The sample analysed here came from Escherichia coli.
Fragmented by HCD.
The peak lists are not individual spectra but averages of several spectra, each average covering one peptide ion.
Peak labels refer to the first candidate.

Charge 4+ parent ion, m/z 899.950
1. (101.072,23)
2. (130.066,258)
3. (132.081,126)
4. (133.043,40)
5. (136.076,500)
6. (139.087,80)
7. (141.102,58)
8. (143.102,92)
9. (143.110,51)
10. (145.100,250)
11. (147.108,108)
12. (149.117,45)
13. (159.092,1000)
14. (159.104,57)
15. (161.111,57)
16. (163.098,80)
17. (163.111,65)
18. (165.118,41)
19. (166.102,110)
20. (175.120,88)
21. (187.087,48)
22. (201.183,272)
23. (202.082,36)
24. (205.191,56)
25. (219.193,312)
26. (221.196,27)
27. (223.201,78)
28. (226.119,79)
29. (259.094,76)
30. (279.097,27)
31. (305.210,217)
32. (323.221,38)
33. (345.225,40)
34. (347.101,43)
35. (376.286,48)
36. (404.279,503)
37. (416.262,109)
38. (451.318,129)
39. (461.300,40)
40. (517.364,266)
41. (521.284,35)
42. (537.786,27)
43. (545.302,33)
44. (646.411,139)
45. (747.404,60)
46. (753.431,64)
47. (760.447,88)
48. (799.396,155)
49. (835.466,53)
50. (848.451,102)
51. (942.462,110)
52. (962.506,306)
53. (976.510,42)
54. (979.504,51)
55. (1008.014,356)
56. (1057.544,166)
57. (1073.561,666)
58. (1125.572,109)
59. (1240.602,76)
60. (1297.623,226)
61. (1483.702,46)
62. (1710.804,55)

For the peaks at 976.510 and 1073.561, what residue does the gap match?
The difference is 97.051, which corresponds to proline (P), residue mass 97.053.

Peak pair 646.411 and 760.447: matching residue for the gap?
The interval measures 114.036 and matches asparagine (N), residue mass 114.043.

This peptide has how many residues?
Peptide length = 26 residues.

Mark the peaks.
159.09 immonium W, 1073.56 y10+, 404.28 b1+, 136.08 immonium Y, 1008.01 y15++, 962.51 b6+, 517.36 b2+, 1297.62 b9+, 305.21 whole tag, 1057.54 y16++, 646.41 b3+, 1125.57 b7+, 416.26 y4+, 848.45 y8+, 175.12 y1+, 760.45 b4+, 226.12 int PQ, 1240.60 b8+, 753.43 y11++, 747.40 y7+, 979.50 y14++, 376.29 a1+, 1483.70 b10+, 347.10 int GC(+57.02)E, 976.51 y9+, 133.04 immonium C(cam), 345.23 y3+, 202.08 int NS, 545.30 y5+, 279.10 int DY, 101.07 immonium Q

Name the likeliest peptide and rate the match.
(+304.21)-VIENSDYN(+0.98)GWVGC(+57.02)EYK(+304.21)PQTTTEAGLR (prob. 99%)

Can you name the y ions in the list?
y1, y3, y4, y5, y7, y8, y9, y10, y11, y14, y15 and y16.

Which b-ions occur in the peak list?
b1, b2, b3, b4, b6, b7, b8, b9 and b10.

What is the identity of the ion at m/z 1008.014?
That peak, m/z 1008.014, is y15++: the last 15 residues (GCEYKPQTTTEAGLR), charge 2+.

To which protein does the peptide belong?
Hydroxypyruvate isomerase (hyi, P30147), residues 227 to 252.